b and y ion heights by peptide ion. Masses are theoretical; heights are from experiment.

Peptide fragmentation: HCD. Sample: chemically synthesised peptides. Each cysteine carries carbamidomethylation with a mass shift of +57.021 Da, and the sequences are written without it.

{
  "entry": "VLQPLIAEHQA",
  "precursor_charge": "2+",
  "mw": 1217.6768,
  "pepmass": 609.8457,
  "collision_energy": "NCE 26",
  "mz": [213.160, 218.114, 341.218, 355.172, 391.214, 439.740, 484.215, 503.769, 551.355, 555.252, 664.439, 668.336, 781.420, 878.473, 1006.532],
  "intensity": [19, 1, 22, 6, 1, 10, 3, 6, 1, 19, 2, 7, 3, 100, 6],
  "label": ["b2", "y2", "b3", "y3", "y7^2+", "y8^2+", "y4", "y9^2+", "b5", "y5", "b6", "y6", "y7", "y8", "y9"]
}

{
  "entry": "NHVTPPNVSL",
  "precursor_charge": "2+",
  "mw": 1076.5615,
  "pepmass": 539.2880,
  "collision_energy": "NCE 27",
  "mz": [110.071, 132.102, 219.134, 252.109, 275.143, 318.202, 323.669, 351.178, 380.690, 430.225, 452.225, 473.741, 529.298, 549.278, 626.351, 646.331, 727.398, 760.374, 859.442, 946.474],
  "intensity": [1, 11, 59, 12, 4, 3, 14, 14, 19, 21, 45, 12, 1, 8, 14, 2, 1, 100, 36, 4],
  "label": ["imm(H)", "y1", "y2", "b2", "b5^2+", "y3", "b6^2+", "b3", "b7^2+", "b8^2+", "b4", "b9^2+", "y5", "b5", "y6", "b6", "y7", "b7", "b8", "b9"]
}

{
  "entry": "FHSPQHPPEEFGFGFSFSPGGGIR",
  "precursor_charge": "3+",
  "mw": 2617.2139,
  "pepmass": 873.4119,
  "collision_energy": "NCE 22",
  "mz": [175.119, 278.664, 285.135, 372.167, 512.764, 556.320, 593.767, 614.809, 643.352, 667.302, 695.812, 734.337, 769.347, 790.421, 797.857, 831.390, 871.392, 877.453, 894.423, 914.908, 942.949, 988.442, 1011.479, 1024.521, 1031.958, 1081.542, 1124.035, 1167.551],
  "intensity": [5, 5, 96, 42, 5, 49, 10, 7, 46, 8, 28, 79, 59, 68, 39, 36, 66, 76, 8, 37, 100, 14, 11, 25, 20, 48, 39, 82],
  "label": ["y1", "y6^2+", "b2", "b3", "y10^2+", "y6", "b10^2+", "y12^2+", "y7", "b11^2+", "b12^2+", "b6", "b13^2+", "y8", "b14^2+", "b7", "b15^2+", "y9", "y17^2+", "b16^2+", "y18^2+", "b17^2+", "y19^2+", "y10", "b18^2+", "y11", "y21^2+", "y22^2+"]
}

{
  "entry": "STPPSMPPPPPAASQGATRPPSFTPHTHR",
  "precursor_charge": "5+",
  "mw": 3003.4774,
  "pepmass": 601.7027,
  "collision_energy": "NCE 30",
  "mz": [175.119, 189.087, 324.172, 521.271, 588.799, 592.968, 616.647, 640.326, 647.337, 672.677, 698.318, 705.028, 717.373, 737.379, 752.892, 769.730, 781.403, 845.432, 888.948, 924.467, 959.985, 1008.512, 1057.038, 1176.591],
  "intensity": [8, 8, 8, 2, 3, 3, 2, 3, 12, 53, 8, 100, 6, 29, 3, 10, 40, 14, 20, 28, 15, 18, 6, 2],
  "label": ["y1", "b2", "y5^2+", "y14^3+", "y10^2+", "y16^3+", "y17^3+", "y18^3+", "y5", "y19^3+", "b7", "y20^3+", "y12^2+", "y21^3+", "y13^2+", "y22^3+", "y14^2+", "y15^2+", "y16^2+", "y17^2+", "y18^2+", "y19^2+", "y20^2+", "y10"]
}

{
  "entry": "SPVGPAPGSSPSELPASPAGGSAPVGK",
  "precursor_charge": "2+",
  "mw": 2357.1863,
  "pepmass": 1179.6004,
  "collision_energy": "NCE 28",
  "mz": [147.113, 185.092, 204.134, 284.160, 303.203, 341.182, 400.255, 438.235, 471.293, 509.272, 558.325, 606.325, 615.346, 663.346, 672.367, 743.405, 750.378, 761.399, 837.410, 840.457, 925.468, 927.489, 998.527, 1009.513, 1021.495, 1038.024, 1095.579, 1150.537, 1208.663, 1263.622, 1337.706, 1431.711, 1518.743, 1521.791, 1608.823, 1958.945],
  "intensity": [2, 10, 23, 10, 2, 15, 100, 6, 21, 84, 8, 4, 9, 6, 19, 3, 17, 1, 27, 60, 26, 22, 4, 7, 3, 11, 80, 10, 12, 30, 2, 5, 6, 19, 5, 1],
  "label": ["y1", "b2", "y2", "b3", "y3", "b4", "y4", "b5", "y5", "b6", "y6", "b7", "y7", "b8", "y8", "y9", "b9", "y17^2+", "b10", "y10", "y21^2+", "y11", "y12", "y23^2+", "b12", "y24^2+", "y13", "b13", "y14", "b14", "y15", "b16", "b17", "y17", "y18", "b23"]
}

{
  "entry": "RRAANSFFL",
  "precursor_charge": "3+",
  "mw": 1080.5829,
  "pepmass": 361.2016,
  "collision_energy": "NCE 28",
  "mz": [132.102, 279.170, 285.167, 328.683, 402.217, 475.751, 656.359, 803.427],
  "intensity": [58, 8, 14, 91, 100, 32, 7, 15],
  "label": ["y1", "y2", "b5^2+", "b6^2+", "b7^2+", "b8^2+", "b6", "b7"]
}

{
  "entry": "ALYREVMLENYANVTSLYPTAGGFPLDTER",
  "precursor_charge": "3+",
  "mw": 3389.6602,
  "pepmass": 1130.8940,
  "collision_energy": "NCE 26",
  "mz": [175.119, 405.209, 610.311, 630.815, 691.842, 712.346, 727.361, 730.373, 732.404, 784.382, 833.917, 862.928, 863.444, 877.441, 884.440, 934.463, 976.528, 991.484, 1062.521, 1066.030, 1105.571, 1163.569, 1219.614, 1260.622, 1382.677, 1423.685, 1453.714, 1536.769, 1567.757, 1623.801, 1724.849],
  "intensity": [6, 9, 3, 30, 7, 12, 7, 22, 8, 12, 41, 3, 11, 4, 8, 9, 15, 22, 10, 6, 10, 5, 6, 100, 6, 21, 6, 5, 6, 4, 4],
  "label": ["y1", "y3", "b10^2+", "y12^2+", "b11^2+", "y13^2+", "b12^2+", "y6", "b6", "b13^2+", "b14^2+", "y16^2+", "b7", "y7", "b15^2+", "y8", "b8", "y9", "y10", "b18^2+", "b9", "y11", "b10", "y12", "b11", "y13", "b12", "y14", "b13", "y15", "y16"]
}

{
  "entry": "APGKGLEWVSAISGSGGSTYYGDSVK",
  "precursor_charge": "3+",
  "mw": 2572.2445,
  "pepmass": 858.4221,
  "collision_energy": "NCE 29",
  "mz": [147.113, 169.097, 226.119, 354.214, 448.240, 505.262, 548.793, 653.362, 668.325, 831.388, 839.441, 932.436, 938.509, 1019.468, 1076.490, 1096.579, 1133.511, 1220.543, 1277.564, 1364.596],
  "intensity": [26, 22, 15, 13, 14, 45, 31, 23, 39, 53, 36, 37, 32, 27, 52, 59, 91, 34, 59, 100],
  "label": ["y1", "b2", "b3", "b4", "y4", "y5", "b11^2+", "b7", "y6", "y7", "b8", "y8", "b9", "y9", "y10", "b11", "y11", "y12", "y13", "y14"]
}

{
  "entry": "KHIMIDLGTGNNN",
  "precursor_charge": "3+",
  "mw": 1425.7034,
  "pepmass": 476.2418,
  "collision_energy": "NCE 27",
  "mz": [133.061, 247.104, 266.161, 361.147, 369.702, 379.245, 426.244, 454.755, 505.279, 510.286, 533.789, 590.811, 623.370, 647.832, 738.397, 851.481, 908.502, 1009.550],
  "intensity": [100, 17, 9, 12, 41, 21, 18, 22, 15, 15, 20, 27, 28, 21, 45, 12, 14, 8],
  "label": ["y1", "y2", "b2", "y3", "b6^2+", "b3", "b7^2+", "b8^2+", "b9^2+", "b4", "b10^2+", "b11^2+", "b5", "b12^2+", "b6", "b7", "b8", "b9"]
}

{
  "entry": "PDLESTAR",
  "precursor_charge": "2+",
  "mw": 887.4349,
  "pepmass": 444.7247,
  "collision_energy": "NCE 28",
  "mz": [175.119, 213.087, 246.156, 326.171, 347.204, 434.236, 455.214, 563.278, 676.362, 791.389],
  "intensity": [8, 73, 3, 21, 6, 51, 9, 54, 87, 100],
  "label": ["y1", "b2", "y2", "b3", "y3", "y4", "b4", "y5", "y6", "y7"]
}